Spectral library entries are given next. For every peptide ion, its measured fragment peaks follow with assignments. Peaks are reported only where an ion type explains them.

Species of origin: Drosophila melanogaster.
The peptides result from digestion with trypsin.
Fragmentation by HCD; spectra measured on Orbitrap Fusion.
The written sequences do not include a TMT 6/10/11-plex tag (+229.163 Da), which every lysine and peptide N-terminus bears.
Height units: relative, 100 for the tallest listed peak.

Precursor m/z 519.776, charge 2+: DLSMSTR
    [158.09] 27 y1-17
    [175.12] 74 y1
    [189.09] 7 int. ST
    [230.17] 90 cleaved tag
    [259.14] 21 y2-17
    [276.17] 7 y2
    [345.20] 84 b1
    [346.17] 13 y3-17
    [363.20] 7 y3
    [430.29] 12 a2
    [458.28] 27 b2
    [494.24] 8 y4
    [510.77] 29 precursor-18^2
    [517.32] 8 a3
    [527.30] 15 b3-18
    [545.31] 84 b3
    [581.27] 19 y5
    [648.36] 30 a4
    [658.34] 11 b4-18
    [676.35] 58 b4
    [694.36] 100 y6
    [735.39] 14 a5
    [745.38] 24 b5-18
    [763.39] 49 b5
    [836.44] 8 a6
    [846.42] 8 b6-18
    [864.44] 6 b6
ID confidence: 99%